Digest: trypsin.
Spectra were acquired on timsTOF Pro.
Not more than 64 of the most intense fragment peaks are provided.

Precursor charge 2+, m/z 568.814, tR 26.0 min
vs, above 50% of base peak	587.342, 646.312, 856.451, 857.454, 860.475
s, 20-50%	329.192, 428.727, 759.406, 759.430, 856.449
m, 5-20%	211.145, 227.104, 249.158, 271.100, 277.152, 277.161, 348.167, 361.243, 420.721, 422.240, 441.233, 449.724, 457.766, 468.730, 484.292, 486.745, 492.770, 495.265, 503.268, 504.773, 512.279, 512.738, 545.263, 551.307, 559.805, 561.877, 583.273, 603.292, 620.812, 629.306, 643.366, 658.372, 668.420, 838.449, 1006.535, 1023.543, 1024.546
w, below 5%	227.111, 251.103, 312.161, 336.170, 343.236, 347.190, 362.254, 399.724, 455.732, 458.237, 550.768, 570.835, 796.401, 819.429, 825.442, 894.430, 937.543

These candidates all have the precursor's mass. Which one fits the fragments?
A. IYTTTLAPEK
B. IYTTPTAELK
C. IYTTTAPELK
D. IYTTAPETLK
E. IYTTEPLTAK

Option: D; peptide: IYTTAPETLK.

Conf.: almost certain
Peak labels: 361.24: y_3+ +TLK, 587.34: y_5+ +PE, 658.37: y_6+ +A, 759.43: y_7+ +T, 860.48: y_8+ +T, 1023.54: y_9+ +Y, 512.28: y_9++, 277.15: b_2+ +IY, 343.24: y_3-H2O+, 503.27: y_9-H2O++, 249.16: a_2+, 559.81: p-H2O++, 441.23: internal PETL
Probable co-eluting peptide: YDPLTSEGPR (2+), giving 329.19: y_3+, 458.24: y_4+, 759.41: y_7+, 856.45: y_8+